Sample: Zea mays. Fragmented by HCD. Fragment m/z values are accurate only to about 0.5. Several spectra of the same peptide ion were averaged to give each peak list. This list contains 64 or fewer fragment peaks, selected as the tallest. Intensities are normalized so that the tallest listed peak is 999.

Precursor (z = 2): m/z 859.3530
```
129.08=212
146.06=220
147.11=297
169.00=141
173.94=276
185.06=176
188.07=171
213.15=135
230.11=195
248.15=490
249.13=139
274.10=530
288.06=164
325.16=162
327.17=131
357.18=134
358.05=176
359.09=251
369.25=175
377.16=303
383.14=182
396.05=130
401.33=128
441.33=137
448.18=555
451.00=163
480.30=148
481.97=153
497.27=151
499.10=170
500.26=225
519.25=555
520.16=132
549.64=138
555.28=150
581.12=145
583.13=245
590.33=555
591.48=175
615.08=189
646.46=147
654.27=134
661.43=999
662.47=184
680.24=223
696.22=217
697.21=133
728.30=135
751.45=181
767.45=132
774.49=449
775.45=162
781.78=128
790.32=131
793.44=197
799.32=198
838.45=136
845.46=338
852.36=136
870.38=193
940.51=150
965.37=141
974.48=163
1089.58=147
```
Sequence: MNTS[Phospho]DDEAIAAAAETK (likely) / MNT[Phospho]SDDEAIAAAAETK (unlikely)
The site of the modification is ambiguous.
Ions assigned (best match): 661.43 (y7); 448.18 (y4); 519.25 (y5); 590.33 (y6); 248.15 (y2); 774.49 (y8); 845.46 (y9); 377.16 (y3); 147.11 (y1); 129.08 (y1-H2O); 230.11 (y2-H2O); 662.47 (y7 M+1); 591.48 (y6 M+1); 974.48 (y10); 775.45 (y8 M+1); 1089.58 (y11); 520.16 (y5 M+1)